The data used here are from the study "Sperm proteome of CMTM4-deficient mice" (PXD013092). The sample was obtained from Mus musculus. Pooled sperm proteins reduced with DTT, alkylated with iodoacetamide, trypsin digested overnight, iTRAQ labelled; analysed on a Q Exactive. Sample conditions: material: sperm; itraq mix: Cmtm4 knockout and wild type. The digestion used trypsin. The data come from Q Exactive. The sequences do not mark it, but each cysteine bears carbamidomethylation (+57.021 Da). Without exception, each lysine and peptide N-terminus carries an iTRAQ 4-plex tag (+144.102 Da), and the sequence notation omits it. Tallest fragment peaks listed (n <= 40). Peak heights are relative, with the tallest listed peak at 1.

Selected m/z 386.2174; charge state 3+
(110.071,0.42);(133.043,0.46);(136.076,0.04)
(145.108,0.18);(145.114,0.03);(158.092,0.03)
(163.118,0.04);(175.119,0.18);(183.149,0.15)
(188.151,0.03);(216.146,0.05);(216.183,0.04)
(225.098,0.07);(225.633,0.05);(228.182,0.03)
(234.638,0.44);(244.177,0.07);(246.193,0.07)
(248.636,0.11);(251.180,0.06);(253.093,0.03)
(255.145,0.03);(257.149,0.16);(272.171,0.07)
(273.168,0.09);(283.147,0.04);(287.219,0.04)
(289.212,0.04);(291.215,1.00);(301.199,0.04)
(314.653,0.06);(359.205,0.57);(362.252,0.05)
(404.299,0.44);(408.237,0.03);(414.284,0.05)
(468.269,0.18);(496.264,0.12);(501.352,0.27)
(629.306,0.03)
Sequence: VDHCPIK
Conf.: 99%
Elemental formula: C45[13C]6H85N13[15N]2O13S; Matched intensity: 68%; From protein: Peptidyl-prolyl cis-trans isomerase FKBP2 (Fkbp2, P45878); Protein positions: 37-43; Species: Mus musculus; Observed mass: 1155.630 Da; Residues whose order the peaks leave open: none
Annotation:
- imm H, 110.07
- imm C(cam), 133.04
- intact tag, 145.11
- a1, 216.18
- int(DH-CO), 225.10
- b1, 244.18
- b3++, 248.64
- y3++, 251.18
- int(DH), 253.09
- y1, 291.22
- b2, 359.21
- y2, 404.30
- a3, 468.27
- b3, 496.26
- y3, 501.35